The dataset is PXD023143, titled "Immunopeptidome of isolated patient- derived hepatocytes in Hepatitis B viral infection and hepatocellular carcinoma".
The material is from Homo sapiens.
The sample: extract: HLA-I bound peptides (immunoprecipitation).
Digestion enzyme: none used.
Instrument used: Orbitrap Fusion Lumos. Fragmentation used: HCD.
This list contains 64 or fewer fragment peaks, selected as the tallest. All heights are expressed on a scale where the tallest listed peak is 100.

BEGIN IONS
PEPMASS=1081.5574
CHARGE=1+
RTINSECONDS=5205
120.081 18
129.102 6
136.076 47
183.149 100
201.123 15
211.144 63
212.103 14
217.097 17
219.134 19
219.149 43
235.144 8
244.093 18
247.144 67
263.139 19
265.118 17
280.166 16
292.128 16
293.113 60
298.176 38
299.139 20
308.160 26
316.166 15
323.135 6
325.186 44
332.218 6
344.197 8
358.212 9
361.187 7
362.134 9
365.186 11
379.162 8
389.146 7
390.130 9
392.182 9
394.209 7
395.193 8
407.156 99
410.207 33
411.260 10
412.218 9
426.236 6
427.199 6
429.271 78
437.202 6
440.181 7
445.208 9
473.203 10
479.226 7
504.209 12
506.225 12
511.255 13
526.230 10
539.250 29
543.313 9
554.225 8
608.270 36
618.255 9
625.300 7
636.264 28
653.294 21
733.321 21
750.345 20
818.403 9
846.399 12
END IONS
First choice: FVYENPISL
Probability: 0.99
Other possibilities: none close
Modifications: none | Elemental formula: C52H76N10O15 | Calculated monoisotopic mass: 1080.5492 Da | Intensity explained: 55% | Cleavages seen: 6 of 8 | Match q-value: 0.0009 | From protein: Rhomboid domain-containing protein 2 (RHBDD2, Q6NTF9) | Location: 68-76 | Species: Homo sapiens | Measured neutral mass: 1080.550 Da | Stretches of unproven order: F1-V2, S8-L9
Interpreted peaks: imm. F at 120.081; imm. Y at 136.076; y2-H2O+ at 201.123; y2+ at 219.134; a2+ at 219.149; b2+ at 247.144; int. PIS-H2O at 280.166; int. PIS at 298.176; int. NPI at 325.186; y3+ at 332.218; int. YEN-H2O at 389.146; int. VYE at 392.182; int. YEN at 407.156; b3+ at 410.207; y4-H2O+ at 411.260; int. NPIS at 412.218; y4+ at 429.271; int. YENP at 504.209; int. VYEN at 506.225; a4+ at 511.255; b4+ at 539.250; y5+ at 543.313; a5+ at 625.300; b5-NH3+ at 636.264; b5+ at 653.294; b6-NH3+ at 733.321; b6+ at 750.345; b7-NH3+ at 846.399